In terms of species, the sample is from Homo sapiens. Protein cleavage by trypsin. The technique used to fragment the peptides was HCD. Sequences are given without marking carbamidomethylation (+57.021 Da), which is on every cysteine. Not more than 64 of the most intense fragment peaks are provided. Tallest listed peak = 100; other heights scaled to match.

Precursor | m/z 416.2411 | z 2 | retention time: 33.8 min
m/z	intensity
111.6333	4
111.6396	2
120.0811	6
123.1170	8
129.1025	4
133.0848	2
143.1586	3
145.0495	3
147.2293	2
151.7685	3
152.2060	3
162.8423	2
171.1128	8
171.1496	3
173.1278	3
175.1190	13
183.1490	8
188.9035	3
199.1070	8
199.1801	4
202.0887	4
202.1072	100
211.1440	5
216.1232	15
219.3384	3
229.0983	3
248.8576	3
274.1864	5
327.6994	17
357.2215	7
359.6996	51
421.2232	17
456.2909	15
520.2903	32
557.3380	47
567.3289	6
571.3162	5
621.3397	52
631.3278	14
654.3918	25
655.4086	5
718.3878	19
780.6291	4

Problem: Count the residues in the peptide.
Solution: Residue count: 7.

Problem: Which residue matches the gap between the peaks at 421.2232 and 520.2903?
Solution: With a residue mass of 99.0684, valine (V) matches the gap of 99.0671.

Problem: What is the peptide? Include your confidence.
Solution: LPTVM[+15.9949]VR
Reliability: confident
Other contenders: none in contention

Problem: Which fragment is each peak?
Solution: 621.3397 [y5], 359.6996 [y6++], 557.3380 [y5-CH4SO], 520.2903 [y4], 654.3918 [y6-CH4SO], 718.3878 [y6], 421.2232 [y3], 327.6994 [y6-CH4SO++], 456.2909 [y4-CH4SO], 175.1190 [y1], 183.1490 [a2], 357.2215 [y3-CH4SO], 274.1864 [y2], 211.1440 [b2]

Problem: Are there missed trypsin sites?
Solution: None present.

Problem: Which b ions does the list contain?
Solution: b2.